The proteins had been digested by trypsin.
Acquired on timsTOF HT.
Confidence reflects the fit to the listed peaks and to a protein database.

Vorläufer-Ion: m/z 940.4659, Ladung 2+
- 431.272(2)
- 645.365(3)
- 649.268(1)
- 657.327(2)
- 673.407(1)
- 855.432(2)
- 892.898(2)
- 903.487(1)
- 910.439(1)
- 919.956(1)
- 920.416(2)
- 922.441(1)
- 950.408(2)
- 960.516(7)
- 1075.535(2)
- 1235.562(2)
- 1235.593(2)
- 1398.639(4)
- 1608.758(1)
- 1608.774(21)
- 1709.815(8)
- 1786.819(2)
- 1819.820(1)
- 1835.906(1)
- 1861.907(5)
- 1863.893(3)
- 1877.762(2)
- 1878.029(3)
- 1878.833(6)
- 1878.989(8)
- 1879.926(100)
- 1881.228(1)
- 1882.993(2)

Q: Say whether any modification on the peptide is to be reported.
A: Yes, record carbamidomethylation on C7 and deamidation on N8.

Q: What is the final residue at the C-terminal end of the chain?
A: Residue: lysine (K).

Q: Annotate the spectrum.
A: 431.272 = y3 +QRK, 673.407 = y5 +LE, 903.487 = y7 +ET, 960.516 = y8 +G, 1075.535 = y9 +N[Deamidated], 1235.562 = y10 +C[Carbamidomethyl], 1398.639 = y11 +Y, 1608.774 = y13 +PI, 1709.815 = y14 +T, 645.365 = b6, 920.416 = b8 +C[Carbamidomethyl]N[Deamidated], 1879.926 = prec, 649.268 = internal PIYC[Carbamidomethyl]N[Deamidated]

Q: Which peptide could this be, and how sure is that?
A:
1) GLTPIYC[Carbamidomethyl]N[Deamidated]GETLEQRK 0.99

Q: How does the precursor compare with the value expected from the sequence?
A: The calculated value is m/z 940.4646, and the resulting error is +1.4 ppm.

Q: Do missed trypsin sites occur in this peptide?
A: Uncut after R15; total 1.

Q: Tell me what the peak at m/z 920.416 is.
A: m/z 920.416 represents b8, namely the first 8 residues (GLTPIYCN), charge 1+.

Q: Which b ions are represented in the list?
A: b6 and b8.